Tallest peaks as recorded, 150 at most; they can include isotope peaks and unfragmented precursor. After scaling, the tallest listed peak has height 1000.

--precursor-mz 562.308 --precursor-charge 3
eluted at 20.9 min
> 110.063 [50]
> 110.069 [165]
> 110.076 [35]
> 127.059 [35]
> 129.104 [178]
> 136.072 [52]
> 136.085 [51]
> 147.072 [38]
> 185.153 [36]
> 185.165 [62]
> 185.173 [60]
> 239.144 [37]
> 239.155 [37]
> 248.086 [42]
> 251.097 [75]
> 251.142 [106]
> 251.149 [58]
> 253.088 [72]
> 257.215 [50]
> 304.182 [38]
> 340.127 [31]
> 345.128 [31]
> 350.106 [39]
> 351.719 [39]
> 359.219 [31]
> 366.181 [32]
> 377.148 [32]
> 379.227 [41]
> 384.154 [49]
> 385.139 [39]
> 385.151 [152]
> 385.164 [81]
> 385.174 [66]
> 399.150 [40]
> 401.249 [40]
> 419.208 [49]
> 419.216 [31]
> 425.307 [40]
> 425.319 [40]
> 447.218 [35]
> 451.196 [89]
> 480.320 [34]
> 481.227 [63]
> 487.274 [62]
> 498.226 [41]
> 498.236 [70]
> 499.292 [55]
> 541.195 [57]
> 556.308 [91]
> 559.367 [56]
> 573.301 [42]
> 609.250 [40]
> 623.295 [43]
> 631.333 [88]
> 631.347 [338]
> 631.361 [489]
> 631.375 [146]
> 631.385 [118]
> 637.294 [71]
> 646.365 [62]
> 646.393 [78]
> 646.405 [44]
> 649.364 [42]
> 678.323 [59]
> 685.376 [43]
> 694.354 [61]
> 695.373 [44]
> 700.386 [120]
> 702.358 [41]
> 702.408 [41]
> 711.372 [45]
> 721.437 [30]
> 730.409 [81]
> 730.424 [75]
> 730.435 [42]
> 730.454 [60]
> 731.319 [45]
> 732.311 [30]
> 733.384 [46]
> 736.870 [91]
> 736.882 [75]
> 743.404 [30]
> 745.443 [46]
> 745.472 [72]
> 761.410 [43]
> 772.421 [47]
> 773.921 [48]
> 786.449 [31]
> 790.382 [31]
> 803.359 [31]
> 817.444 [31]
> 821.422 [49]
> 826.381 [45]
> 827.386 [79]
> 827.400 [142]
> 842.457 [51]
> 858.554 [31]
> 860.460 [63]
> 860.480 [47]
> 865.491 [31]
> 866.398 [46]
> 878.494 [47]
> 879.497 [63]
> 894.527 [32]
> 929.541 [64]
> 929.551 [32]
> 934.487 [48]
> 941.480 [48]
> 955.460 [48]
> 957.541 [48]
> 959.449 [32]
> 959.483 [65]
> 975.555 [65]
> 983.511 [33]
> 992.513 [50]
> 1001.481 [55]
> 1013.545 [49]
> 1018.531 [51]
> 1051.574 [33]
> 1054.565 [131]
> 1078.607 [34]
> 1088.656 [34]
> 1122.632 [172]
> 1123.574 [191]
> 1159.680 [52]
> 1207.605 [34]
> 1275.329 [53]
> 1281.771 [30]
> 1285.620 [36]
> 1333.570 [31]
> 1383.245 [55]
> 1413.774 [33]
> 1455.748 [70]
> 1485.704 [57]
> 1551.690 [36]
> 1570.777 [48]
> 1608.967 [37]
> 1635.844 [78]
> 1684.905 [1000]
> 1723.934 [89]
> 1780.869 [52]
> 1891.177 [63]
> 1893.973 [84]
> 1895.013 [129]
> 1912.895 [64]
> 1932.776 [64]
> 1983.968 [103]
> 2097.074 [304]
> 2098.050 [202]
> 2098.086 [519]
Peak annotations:
110.069 → imm H
185.165 → a2
248.086 → y2
385.151 → y3
487.274 → b8(2+)
498.236 → y4
499.292 → b4-NH3
556.308 → prec-H2O(3+)
631.361 → b5
694.354 → y6-H2O
730.424 → b6
736.882 → y12(2+)
827.386 → y7
858.554 → b7
955.460 → y8
1054.565 → y9
1455.748 → y12-NH3
1684.905 → prec
ID: LVFRDVKDTILHDN, 0.99
Chemical formula: C75H121N21O23; Monoisotopic mass: 1683.8944 Da; Explained intensity: 25%; Protein: Guanine nucleotide-binding protein subunit alpha-13 (GNA13, Q14344); Position in protein: 357-370; Species: Homo sapiens; Order not fixed by the main ion series: L1-V2, F3-D5, T9-I10, D13-N14

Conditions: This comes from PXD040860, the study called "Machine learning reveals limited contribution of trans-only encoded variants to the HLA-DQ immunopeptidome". Sample organism: Homo sapiens. Conditions of this sample: run type: fraction series; strain: IHW09063; material: HLA-homozygous B lymphoblastoid cells; medium: RPMI with 15% fetal bovine serum and sodium pyruvate; extract: HLA-DQ-bound peptides (SPVL3 antibody affinity eluate); fraction: RP-HPLC fraction 22. Take into account that no protease digestion was applied to these peptides. Instrument for these spectra: TripleTOF 5600.